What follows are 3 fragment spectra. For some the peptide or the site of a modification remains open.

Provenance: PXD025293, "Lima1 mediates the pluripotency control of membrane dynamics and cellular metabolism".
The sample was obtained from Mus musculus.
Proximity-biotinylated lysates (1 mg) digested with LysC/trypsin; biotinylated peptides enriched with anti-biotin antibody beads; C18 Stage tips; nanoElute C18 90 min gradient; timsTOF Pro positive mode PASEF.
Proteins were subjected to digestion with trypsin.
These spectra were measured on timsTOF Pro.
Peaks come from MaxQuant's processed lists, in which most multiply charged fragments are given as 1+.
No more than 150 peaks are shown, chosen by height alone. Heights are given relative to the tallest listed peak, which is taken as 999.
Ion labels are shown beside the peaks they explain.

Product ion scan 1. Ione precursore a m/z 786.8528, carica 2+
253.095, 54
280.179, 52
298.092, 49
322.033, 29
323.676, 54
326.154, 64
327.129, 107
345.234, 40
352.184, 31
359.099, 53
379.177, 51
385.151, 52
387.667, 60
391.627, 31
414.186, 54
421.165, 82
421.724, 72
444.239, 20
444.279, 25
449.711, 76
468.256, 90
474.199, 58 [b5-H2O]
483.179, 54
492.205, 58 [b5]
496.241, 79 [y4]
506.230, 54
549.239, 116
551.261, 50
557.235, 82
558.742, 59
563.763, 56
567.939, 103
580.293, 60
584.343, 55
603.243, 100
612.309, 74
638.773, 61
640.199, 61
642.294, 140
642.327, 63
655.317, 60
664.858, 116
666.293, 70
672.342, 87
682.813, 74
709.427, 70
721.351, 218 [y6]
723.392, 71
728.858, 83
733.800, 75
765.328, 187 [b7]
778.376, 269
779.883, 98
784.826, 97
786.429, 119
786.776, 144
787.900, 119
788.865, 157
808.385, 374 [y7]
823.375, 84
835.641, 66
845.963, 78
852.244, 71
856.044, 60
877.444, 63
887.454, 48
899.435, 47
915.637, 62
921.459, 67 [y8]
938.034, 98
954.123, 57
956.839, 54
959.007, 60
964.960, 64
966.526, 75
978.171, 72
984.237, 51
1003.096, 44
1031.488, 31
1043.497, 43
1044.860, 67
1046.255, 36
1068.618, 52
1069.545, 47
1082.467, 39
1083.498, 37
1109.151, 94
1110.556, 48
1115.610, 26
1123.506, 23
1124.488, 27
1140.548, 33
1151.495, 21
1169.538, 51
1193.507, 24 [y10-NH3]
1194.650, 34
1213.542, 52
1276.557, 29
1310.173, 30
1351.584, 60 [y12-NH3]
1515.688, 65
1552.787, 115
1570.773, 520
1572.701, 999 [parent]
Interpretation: FGASEC(cam)ISPQDFSK
How sure: highly likely
PTMs: carbamidomethylation on C6 | Precursor mass error: -1.0 ppm | Share of listed intensity explained: 24% | Protein's organism: Mus musculus | Observed mass: 1571.691 Da

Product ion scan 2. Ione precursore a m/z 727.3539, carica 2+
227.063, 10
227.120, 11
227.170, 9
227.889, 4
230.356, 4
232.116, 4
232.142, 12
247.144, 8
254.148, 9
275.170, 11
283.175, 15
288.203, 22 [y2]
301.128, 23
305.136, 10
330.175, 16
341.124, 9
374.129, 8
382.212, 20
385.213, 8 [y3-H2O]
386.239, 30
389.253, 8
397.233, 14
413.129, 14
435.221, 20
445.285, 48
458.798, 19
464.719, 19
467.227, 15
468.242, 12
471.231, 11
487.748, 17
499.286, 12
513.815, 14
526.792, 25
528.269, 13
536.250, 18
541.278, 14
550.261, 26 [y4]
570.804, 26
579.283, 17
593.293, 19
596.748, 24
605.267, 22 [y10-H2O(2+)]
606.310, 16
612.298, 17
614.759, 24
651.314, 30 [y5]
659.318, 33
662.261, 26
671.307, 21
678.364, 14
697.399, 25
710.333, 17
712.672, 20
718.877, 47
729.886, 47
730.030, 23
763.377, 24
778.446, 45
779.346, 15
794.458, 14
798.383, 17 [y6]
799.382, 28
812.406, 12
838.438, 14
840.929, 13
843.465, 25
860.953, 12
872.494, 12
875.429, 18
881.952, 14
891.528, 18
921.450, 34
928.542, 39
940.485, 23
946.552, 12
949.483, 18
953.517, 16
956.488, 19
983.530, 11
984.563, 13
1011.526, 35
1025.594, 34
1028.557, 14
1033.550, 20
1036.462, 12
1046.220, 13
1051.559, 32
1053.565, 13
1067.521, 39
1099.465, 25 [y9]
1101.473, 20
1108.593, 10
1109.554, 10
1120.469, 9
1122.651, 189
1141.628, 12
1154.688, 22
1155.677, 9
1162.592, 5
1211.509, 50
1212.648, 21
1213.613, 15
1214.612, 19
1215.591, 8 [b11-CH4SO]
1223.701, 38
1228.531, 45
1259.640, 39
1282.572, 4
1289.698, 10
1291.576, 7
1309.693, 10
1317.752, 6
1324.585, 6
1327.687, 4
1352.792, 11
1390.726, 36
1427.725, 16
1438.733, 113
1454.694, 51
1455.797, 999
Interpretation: LLQDGEFTM(ox)DLR
How sure: about even
Observed mass: 1452.693 Da

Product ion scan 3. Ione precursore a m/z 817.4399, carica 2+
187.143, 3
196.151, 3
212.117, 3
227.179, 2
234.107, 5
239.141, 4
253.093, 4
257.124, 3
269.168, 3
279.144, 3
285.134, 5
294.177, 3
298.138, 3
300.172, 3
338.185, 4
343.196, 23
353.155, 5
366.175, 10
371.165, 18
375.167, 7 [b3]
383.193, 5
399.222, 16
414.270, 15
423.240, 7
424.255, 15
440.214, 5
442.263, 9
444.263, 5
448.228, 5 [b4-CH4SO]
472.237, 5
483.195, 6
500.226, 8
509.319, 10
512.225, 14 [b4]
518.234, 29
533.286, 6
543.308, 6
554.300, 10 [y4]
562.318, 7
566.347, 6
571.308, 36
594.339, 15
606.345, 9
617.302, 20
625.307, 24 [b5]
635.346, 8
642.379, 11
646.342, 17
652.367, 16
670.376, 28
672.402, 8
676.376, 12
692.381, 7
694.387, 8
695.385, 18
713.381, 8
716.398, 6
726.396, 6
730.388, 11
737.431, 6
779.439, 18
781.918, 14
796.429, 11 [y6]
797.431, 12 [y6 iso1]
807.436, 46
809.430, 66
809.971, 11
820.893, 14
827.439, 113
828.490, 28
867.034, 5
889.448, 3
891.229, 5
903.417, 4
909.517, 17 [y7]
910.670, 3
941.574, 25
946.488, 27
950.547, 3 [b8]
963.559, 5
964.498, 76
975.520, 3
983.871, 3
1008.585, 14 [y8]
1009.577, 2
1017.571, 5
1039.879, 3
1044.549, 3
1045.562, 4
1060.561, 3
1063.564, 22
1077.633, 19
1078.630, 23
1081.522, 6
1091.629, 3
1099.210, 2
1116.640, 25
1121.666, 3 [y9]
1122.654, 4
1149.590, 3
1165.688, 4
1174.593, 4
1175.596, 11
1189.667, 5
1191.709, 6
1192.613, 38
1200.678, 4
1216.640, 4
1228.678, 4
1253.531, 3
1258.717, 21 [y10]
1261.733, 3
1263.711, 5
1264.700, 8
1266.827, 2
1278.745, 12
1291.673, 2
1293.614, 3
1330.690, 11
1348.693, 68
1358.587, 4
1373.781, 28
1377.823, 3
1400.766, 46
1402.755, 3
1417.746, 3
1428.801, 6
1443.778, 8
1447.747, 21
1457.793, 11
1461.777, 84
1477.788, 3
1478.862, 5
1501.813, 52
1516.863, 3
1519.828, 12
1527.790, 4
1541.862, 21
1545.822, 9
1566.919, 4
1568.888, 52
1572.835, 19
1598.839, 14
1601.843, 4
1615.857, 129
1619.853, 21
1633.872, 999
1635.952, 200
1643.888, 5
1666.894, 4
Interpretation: M(ox)NLHLVLIEELHR via the M+1 peak
How sure: more likely than not
Observed mass: 1632.865 Da (M+1 peak)